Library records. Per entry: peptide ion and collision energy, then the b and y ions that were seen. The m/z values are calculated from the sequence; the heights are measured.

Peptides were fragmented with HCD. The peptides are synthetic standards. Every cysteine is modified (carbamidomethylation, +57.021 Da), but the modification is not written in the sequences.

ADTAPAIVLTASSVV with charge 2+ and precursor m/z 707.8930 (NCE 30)
118.09	361	y(1)
187.07	339	b(2)
217.15	595	y(2)
288.12	999	b(3)
359.16	536	b(4)
391.22	189	y(4)
456.21	160	b(5)
527.25	200	b(6)
563.30	218	y(6)
676.39	283	y(7)
739.40	444	b(8)
852.48	285	b(9)
1024.57	247	b(11)

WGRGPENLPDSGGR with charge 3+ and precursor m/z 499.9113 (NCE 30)
175.12	18	y(1)
289.16	22	y(3)
294.64	367	y(6)++
342.17	9	b(6)++
351.18	21	y(7)++
376.19	345	y(4)
399.19	91	b(7)++
400.21	18	b(3)
455.73	38	b(8)++
457.23	6	b(4)
491.22	215	y(5)
588.27	999	y(6)
656.32	43	y(13)++
683.33	115	b(6)
701.36	32	y(7)
797.37	389	b(7)
815.40	12	y(8)
910.45	110	b(8)

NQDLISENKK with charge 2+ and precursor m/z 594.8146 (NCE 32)
147.11	92	y(1)
243.11	522	b(2)
275.21	76	y(2)
358.14	488	b(3)
389.25	156	y(3)
416.25	18	y(7)++
471.22	240	b(4)
473.76	31	y(8)++
518.29	95	y(4)
537.79	106	y(9)++
584.30	42	b(5)
605.33	812	y(5)
718.41	626	y(6)
831.49	407	y(7)
946.52	999	y(8)
1074.58	11	y(9)

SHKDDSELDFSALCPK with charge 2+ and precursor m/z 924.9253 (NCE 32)
147.11	162	y(1)
225.10	999	b(2)
244.17	689	y(2)
353.19	107	b(3)
404.20	507	y(3)
583.25	130	b(5)
588.32	166	y(5)
675.35	122	y(6)
799.32	133	b(7)
812.88	406	y(14)++
822.42	235	y(7)
937.44	125	y(8)
1027.43	126	b(9)
1266.60	179	y(11)
1381.63	135	y(12)
1496.66	360	y(13)
1624.75	115	y(14)